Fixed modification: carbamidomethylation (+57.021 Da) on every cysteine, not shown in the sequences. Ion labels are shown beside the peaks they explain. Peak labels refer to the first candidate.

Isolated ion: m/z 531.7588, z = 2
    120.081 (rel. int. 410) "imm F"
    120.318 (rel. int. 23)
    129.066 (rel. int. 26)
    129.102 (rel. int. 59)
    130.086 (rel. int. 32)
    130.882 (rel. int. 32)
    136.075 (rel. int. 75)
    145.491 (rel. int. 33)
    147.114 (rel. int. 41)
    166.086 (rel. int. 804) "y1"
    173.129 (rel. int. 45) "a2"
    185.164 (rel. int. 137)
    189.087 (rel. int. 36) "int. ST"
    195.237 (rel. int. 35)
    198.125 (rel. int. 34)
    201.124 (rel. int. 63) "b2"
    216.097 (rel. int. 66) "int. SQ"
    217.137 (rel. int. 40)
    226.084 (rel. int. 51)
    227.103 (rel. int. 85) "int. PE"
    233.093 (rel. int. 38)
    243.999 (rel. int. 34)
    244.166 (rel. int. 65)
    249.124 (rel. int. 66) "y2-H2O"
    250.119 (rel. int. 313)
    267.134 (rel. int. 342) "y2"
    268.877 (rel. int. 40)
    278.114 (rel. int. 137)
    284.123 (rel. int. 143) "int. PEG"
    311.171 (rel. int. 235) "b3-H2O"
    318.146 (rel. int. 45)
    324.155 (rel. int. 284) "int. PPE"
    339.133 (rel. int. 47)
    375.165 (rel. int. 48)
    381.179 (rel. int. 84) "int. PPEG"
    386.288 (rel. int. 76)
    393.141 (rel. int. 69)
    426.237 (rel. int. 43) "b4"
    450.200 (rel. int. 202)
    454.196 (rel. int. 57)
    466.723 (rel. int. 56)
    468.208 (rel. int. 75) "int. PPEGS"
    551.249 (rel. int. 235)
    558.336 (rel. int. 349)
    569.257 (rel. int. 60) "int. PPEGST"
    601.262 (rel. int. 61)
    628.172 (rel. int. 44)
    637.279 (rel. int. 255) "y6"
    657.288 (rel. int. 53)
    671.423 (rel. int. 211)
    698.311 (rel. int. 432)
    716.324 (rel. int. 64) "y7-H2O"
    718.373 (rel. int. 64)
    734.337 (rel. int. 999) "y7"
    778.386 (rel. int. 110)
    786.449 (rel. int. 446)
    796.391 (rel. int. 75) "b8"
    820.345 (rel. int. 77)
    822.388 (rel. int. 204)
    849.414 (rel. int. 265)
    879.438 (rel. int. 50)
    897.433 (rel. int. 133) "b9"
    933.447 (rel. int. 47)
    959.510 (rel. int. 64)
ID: LSQPPEGSTF (prob. 0.98)
Formula: C47H71N11O17
Share of listed intensity explained: 49%
Backbone bonds with an ion: 5 of 9
Precursor neutral mass: 1061.503 Da
Residues whose order the peaks leave open: L1-S2, P5-S8

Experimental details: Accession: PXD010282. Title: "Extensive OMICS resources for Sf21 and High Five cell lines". The study's record names Spodoptera frugiperda and Trichoplusia ni. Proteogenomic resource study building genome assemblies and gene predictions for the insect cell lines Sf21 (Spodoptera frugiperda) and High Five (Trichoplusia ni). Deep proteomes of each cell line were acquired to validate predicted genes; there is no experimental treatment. The proteins had been digested by trypsin. Fragments with a clear isotope pattern were recalculated as singly charged ions.